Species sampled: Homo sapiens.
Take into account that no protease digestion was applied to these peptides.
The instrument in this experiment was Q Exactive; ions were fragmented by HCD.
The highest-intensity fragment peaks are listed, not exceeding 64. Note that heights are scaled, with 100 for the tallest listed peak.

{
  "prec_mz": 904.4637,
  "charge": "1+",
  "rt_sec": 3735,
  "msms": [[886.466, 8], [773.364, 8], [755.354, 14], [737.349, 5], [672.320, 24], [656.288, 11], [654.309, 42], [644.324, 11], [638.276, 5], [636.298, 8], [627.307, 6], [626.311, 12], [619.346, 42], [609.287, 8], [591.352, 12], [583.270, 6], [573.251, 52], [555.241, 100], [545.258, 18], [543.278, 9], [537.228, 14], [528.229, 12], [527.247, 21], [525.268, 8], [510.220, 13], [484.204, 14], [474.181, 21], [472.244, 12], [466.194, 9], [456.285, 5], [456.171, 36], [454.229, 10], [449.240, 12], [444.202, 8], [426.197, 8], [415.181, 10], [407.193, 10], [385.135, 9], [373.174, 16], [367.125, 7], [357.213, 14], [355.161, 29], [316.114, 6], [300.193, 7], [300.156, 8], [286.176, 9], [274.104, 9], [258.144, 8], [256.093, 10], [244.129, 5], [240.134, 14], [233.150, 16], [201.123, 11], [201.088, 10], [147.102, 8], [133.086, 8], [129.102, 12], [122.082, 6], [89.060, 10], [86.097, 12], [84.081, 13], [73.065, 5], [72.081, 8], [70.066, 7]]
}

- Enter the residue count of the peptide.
  9 residues.

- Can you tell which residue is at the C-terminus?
  Leucine or isoleucine, i.e. L/I.

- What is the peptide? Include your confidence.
  AEDGTVVTI
Estimated probability: 98%
Lower-ranked matches: n/a

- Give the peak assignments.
  72.08 -> imm. V, 86.10 -> imm. L/I, 201.09 -> b2, 233.15 -> y2, 240.13 -> internal GTV-H2O, 256.09 -> internal DGT-H2O, 258.14 -> internal GTV, 274.10 -> internal DGT, 300.19 -> internal TVV, 316.11 -> b3, 357.21 -> internal GTVV, 373.17 -> internal DGTV, 456.17 -> b5-H2O, 474.18 -> b5, 545.26 -> a6, 555.24 -> b6-H2O, 573.25 -> b6, 644.32 -> a7, 654.31 -> b7-H2O, 672.32 -> b7, 755.35 -> b8-H2O, 773.36 -> b8

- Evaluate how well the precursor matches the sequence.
  Calculated m/z: 904.4622; error: +1.7 ppm.

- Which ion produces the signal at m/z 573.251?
  m/z 573.251 is assigned as b6, that is, the first 6 residues (AEDGTV), charge 1+.